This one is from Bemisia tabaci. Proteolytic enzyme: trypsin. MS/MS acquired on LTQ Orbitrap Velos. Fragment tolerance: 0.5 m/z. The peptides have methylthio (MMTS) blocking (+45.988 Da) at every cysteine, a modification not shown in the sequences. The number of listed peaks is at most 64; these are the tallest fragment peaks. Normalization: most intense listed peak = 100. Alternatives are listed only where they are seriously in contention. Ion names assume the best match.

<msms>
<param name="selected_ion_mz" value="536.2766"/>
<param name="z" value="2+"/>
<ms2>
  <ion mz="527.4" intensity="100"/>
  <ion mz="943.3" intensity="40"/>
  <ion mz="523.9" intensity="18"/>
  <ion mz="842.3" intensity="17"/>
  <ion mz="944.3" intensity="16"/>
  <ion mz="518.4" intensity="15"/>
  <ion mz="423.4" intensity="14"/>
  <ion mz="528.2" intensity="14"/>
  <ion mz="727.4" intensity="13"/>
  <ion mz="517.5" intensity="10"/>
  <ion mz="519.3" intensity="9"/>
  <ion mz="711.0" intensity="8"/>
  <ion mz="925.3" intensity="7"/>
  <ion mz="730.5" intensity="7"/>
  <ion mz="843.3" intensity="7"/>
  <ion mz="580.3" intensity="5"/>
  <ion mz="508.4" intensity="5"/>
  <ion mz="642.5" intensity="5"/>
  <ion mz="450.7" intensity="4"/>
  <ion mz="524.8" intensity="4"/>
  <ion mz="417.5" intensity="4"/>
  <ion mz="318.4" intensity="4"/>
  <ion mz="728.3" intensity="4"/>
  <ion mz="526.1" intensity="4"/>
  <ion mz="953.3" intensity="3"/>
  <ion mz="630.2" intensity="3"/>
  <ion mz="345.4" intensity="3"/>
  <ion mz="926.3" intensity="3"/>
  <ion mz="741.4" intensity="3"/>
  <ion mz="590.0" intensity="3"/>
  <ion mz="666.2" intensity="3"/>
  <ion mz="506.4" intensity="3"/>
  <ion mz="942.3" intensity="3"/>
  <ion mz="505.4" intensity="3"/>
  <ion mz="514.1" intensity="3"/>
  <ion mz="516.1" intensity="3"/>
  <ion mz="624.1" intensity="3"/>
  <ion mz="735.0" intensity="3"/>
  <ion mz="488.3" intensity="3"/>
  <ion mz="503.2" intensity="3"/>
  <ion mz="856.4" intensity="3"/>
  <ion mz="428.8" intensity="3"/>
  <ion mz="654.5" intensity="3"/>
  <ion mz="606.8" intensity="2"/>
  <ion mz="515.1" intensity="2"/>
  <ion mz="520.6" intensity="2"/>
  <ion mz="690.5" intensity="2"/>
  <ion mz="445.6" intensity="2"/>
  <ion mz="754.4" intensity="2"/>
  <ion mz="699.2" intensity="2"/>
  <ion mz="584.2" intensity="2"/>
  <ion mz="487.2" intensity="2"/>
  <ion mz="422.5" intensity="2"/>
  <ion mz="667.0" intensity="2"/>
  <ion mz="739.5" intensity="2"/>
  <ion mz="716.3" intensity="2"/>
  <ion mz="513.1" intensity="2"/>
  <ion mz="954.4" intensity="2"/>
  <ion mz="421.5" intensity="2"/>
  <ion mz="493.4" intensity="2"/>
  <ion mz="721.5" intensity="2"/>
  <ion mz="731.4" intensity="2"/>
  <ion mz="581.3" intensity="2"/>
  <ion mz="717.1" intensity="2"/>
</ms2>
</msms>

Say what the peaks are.
580.3 = y6, 727.4 = y7, 842.3 = y8, 943.3 = y9, 754.4 = b6, 527.4 = precursor-H2O++, 581.3 = y6 13C, 728.3 = y7 13C, 843.3 = y8 13C, 944.3 = y9 13C

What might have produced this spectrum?
KTDFYVGGGK
ID confidence: 99%

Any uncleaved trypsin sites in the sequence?
n = 1; after K1.

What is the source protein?
Nuclear migration protein nudC (BEMITA_LOCUS1751, A0A9P0A2P2), residues 37 to 46.

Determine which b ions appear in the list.
b6.

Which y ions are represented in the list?
y6, y7, y8 and y9.